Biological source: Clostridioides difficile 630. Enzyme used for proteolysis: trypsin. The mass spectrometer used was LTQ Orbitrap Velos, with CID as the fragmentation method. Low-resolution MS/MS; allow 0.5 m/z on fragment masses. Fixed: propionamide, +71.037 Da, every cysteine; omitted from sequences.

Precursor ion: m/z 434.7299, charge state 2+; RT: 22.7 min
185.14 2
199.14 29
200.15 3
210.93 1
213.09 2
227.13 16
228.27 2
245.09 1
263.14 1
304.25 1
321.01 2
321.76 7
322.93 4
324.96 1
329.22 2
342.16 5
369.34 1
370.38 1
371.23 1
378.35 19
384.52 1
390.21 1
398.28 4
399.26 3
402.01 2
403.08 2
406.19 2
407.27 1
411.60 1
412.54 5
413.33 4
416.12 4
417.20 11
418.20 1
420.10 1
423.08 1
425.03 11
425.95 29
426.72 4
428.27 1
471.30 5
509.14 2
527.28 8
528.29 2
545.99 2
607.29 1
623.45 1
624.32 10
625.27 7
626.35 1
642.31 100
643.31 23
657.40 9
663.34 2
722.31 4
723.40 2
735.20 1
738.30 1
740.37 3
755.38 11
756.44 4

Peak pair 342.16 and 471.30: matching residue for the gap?
They sit 129.14 apart, and that matches glutamate (E) (residue mass 129.04).

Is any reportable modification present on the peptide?
Nope.

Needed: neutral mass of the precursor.
Applying (m/z − 1.00728) × 2 yields 867.445 Da.

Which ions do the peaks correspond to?
199.14 a2, 227.13 b2, 321.76 y5²⁺, 342.16 b3, 378.35 y6²⁺, 398.28 y3, 425.95 precursor-H2O²⁺, 471.30 b4, 527.28 y4, 528.29 y4+i, 624.32 y5-H2O, 642.31 y5, 643.31 y5+i, 722.31 b6, 723.40 b6+i, 755.38 y6, 756.44 y6+i

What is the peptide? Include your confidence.
LLDENHK (prob. 99%)

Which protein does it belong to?
Trehalose-6-phosphate hydrolase (treA, Q184S7), residues 481 to 487.

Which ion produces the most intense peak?
Assignment for m/z 642.31: y5, i.e. the last 5 residues (DENHK), charge 1+.

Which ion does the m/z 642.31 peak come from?
m/z 642.31 corresponds to y5, i.e. the last 5 residues (DENHK), charge 1+.

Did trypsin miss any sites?
No.